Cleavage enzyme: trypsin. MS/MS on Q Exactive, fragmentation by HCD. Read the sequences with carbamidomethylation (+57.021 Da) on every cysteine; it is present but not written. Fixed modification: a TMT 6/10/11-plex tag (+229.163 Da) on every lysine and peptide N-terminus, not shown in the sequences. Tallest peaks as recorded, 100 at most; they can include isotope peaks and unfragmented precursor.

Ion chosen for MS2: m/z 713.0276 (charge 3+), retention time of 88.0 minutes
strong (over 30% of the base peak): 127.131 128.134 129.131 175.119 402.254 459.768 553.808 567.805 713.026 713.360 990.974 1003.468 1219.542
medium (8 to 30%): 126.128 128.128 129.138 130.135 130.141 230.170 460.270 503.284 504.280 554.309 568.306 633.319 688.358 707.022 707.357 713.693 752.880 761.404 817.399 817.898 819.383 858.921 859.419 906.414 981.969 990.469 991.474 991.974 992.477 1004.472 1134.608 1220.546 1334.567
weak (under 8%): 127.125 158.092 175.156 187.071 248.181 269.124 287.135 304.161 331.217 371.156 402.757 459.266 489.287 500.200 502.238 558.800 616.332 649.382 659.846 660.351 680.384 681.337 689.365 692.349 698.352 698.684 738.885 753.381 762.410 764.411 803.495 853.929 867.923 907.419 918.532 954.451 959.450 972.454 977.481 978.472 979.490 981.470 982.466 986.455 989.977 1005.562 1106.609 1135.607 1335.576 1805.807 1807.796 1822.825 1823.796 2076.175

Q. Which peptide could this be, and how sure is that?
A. TKDDSEPSGEETVER, probability 99%

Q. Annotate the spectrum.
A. 126.128: reporter ion | 127.125: reporter ion | 127.131: reporter ion | 128.128: reporter ion | 128.134: reporter ion | 129.131: reporter ion | 129.138: reporter ion | 130.135: reporter ion | 130.141: reporter ion | 158.092: y1-NH3 | 175.119: y1 | 187.071: internal-GE | 230.170: cleaved tag | 287.135: y2-NH3 | 304.161: y2 | 331.217: b1 | 371.156: internal-EPSG | 402.254: b3^2 | 402.757: b3^2 M+1 | 459.768: b4^2 | 460.270: b4^2 M+1 | 500.200: internal-PSGEE | 502.238: y9^2 | 503.284: b5^2 | 504.280: y4 | 558.800: b6-H2O^2 | 567.805: b6^2 | 568.306: b6^2 M+1 | 616.332: b7^2 | 633.319: y5 | 659.846: b8^2 | 660.351: b8^2 M+1 | 688.358: b9^2 | 707.022: parent-H2O^3 | 707.357: parent-H2O^3 M+1 | 713.026: parent^3 | 713.360: parent^3 M+1 | 713.693: parent^3 M+2 | 752.880: b10^2 | 753.381: b10^2 M+1 | 803.495: b3 | 817.399: b11^2 | 817.898: b11^2 M+1 | 819.383: y7 | 858.921: b12-H2O^2 | 859.419: b12-H2O^2 M+1 | 867.923: b12^2 | 906.414: y8 | 907.419: y8 M+1 | 918.532: b4 | 1003.468: y9 | 1004.472: y9 M+1 | 1005.562: b5 | 1106.609: a6 | 1134.608: b6 | 1135.607: b6 M+1 | 1219.542: y11 | 1220.546: y11 M+1 | 1334.567: y12 | 1335.576: y12 M+1

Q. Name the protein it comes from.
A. Inositol 1,4,5-triphosphate receptor associated 2 (IRAG2, Q12912), residues 440 to 454.

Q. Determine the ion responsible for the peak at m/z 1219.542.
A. m/z 1219.542 is due to y11, that is, the last 11 residues (SEPSGEETVER), charge 1+.

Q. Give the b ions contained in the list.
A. b1, b3, b4, b5, b6, b7, b8, b9, b10, b11 and b12.

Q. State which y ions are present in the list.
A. y1, y2, y4, y5, y7, y8, y9, y11 and y12.